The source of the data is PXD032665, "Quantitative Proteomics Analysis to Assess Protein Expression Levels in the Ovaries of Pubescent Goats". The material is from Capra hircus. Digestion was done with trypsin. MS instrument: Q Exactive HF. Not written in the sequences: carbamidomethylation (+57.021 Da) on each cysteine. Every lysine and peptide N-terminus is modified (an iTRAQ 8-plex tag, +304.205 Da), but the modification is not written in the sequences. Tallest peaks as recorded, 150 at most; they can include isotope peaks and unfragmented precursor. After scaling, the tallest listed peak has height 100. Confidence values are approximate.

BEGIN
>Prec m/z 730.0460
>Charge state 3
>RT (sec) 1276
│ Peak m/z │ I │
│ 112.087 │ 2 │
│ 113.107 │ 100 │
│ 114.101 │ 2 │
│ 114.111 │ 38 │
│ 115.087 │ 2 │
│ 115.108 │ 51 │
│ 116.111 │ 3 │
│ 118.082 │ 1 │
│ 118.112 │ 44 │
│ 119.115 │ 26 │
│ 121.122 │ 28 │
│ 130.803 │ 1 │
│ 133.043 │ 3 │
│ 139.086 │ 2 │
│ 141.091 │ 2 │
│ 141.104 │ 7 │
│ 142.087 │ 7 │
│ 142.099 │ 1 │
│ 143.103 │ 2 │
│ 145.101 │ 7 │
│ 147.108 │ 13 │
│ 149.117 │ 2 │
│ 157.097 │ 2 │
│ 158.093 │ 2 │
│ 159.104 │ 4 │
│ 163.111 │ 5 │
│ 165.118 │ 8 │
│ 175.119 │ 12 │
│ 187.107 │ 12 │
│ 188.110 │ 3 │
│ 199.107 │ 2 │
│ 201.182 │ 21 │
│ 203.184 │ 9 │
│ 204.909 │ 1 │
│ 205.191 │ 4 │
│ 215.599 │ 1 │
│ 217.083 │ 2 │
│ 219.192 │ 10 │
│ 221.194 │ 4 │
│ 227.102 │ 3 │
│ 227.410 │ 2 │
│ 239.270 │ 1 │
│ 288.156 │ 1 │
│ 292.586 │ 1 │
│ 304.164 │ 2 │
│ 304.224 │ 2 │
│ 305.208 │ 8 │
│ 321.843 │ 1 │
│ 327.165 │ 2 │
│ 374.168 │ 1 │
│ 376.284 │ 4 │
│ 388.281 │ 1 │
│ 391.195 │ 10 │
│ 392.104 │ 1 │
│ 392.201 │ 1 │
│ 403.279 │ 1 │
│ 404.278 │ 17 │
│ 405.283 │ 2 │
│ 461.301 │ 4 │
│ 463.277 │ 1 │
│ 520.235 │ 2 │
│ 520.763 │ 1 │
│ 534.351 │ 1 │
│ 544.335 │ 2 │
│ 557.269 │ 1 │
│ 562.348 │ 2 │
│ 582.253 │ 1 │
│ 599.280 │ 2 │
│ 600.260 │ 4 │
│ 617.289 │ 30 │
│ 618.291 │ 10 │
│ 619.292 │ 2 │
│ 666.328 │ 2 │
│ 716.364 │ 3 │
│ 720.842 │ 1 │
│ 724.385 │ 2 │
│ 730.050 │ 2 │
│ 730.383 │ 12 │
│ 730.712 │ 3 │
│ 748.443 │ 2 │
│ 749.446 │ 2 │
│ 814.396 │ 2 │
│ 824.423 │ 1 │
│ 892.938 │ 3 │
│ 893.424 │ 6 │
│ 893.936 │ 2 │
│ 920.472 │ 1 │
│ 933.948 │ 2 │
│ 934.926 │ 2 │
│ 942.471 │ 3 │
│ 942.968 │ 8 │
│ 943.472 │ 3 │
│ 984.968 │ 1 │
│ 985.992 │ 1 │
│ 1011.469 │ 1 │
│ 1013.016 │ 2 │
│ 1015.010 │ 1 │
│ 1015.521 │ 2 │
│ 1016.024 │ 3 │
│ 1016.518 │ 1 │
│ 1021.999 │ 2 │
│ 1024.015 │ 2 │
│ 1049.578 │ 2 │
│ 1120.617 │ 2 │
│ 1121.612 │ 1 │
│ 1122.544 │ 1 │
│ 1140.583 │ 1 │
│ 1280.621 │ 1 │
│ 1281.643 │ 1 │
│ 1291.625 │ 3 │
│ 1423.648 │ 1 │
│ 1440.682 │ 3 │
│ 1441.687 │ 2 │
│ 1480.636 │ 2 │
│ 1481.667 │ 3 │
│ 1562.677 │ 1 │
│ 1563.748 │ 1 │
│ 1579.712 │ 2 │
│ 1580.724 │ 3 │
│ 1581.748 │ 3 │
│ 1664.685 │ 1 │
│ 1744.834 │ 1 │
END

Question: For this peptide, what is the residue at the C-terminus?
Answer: Residue: arginine (R).

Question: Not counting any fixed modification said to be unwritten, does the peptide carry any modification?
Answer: None to report.

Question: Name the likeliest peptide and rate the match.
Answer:
#1 VGTRCCTKPESER, probability 99%

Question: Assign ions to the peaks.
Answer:
imm. R-NH3: 112.087
reporter ion: 113.107
reporter ion: 114.111
reporter ion: 115.108
reporter ion: 116.111
reporter ion: 118.112
reporter ion: 119.115
reporter ion: 121.122
imm. C(cam): 133.043
y1-NH3: 158.093
y1: 175.119
y2: 304.164
y3-NH3: 374.168
a1: 376.284
y3: 391.195
y3+i: 392.201
b1: 404.278
b1+i: 405.283
b2: 461.301
y4: 520.235
a3: 534.351
b3-H2O: 544.335
b3: 562.348
y5-H2O: 599.280
y5-NH3: 600.260
y5: 617.289
y5+i: 618.291
y5+2i: 619.292
parent-NH3^3: 724.385
parent^3: 730.050
y12^2: 892.938
y6: 1049.578
b7-NH3: 1122.544